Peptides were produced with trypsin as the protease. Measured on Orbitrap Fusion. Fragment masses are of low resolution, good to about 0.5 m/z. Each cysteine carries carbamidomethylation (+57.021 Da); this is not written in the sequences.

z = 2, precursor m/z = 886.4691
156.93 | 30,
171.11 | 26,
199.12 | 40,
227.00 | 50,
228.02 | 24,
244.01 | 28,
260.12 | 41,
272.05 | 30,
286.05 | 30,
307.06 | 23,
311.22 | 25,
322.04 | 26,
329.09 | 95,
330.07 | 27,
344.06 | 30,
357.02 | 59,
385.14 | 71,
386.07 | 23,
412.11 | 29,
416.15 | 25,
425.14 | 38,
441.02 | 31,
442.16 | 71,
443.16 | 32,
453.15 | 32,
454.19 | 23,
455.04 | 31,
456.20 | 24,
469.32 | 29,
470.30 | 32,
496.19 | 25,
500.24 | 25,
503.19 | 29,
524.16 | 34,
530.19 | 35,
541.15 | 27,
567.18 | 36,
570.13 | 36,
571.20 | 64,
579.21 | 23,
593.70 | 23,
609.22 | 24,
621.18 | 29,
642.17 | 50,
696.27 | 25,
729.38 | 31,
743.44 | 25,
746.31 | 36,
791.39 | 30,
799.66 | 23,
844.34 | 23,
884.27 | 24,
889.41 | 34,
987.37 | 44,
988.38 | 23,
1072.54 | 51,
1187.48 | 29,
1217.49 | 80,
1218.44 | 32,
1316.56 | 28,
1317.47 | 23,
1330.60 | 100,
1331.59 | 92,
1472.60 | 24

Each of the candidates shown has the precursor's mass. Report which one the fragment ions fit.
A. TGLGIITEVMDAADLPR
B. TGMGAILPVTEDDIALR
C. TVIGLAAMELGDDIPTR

Option A, TGLGIITEVMDAADLPR. Count the b and y ions that match: 12 for A, 1 for B and 3 for C.

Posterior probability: 0.99
Fragment matches: y1-H2O+ (156.93); a3+ (244.01); y2+ or b3+ (272.05); b4-H2O+ (311.22); b4+ (329.09); y3+ (385.14); y3+ isotope (386.07); b5+ (442.16); y4+ (500.24); y5+ (571.20); y11++ (609.22); y6+ (642.17); b9+ (884.27); y9+ (987.37); y9+ isotope (988.38); y11+ (1217.49); y11+ isotope (1218.44); y12+ (1330.60); y12+ isotope (1331.59)